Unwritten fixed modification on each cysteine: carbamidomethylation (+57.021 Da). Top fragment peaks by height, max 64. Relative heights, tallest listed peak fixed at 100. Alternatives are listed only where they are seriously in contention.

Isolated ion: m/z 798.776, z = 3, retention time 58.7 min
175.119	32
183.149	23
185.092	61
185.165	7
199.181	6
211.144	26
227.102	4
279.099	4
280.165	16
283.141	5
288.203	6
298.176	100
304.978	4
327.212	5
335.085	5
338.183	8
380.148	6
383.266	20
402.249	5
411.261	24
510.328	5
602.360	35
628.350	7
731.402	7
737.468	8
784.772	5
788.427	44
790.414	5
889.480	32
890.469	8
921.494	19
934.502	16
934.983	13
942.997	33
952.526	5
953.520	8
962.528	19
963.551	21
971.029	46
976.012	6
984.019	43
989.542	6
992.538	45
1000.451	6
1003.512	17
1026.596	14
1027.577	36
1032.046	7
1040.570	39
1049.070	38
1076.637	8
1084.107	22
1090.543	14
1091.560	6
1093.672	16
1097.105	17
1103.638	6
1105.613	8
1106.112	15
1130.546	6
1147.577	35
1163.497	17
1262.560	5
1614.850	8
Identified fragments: y1 (175.12), y2 (288.20), y3 (402.25), y5 (602.36), y6 (731.40), y7 (788.43), y8 (889.48), y9 (1003.51), y10 (1090.54), y11 (1147.58), y17++ (943.00), y18++ (992.54), y19++ (1049.07), y20++ (1105.61), b2 (185.09), b3 (298.18), b4 (411.26), b5 (510.33), b7 (737.47), b9 (963.55), b10 (1076.64), y11-NH3 (1130.55), y18-NH3++ (984.02), y19-NH3++ (1040.57), y20-NH3++ (1097.11), b3-H2O (280.17), a4 (383.27), int. PL-CO (183.15), int. PL (211.14), int. PE (227.10), int. VAR (327.21), y20++ 13C (1106.11)
Proposed peptide: SPLIVARPELK(carb)GSNTGESINIR
P(correct): 0.90
Modified residues: carbamylation on K11 | Explained intensity: 69% | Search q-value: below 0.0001 | Protein's organism: Dreissena polymorpha | Order not fixed by the main ion series: S1-P2, A6-R7, P8-E9, S18-I19

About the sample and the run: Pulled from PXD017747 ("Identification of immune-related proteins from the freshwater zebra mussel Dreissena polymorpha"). This sample is of Dreissena polymorpha origin. The study looks for immune proteins of the zebra mussel Dreissena polymorpha by exposing pooled hemolymph ex vivo for 4 h to the protozoan Cryptosporidium parvum or to RNA poly I:C (a virus mimic), against unexposed controls. Hemocytes and plasma were analysed separately by label-free shotgun proteomics, with five replicates per condition and compartment. The protease here was trypsin. For these measurements the instrument was Q Exactive HF.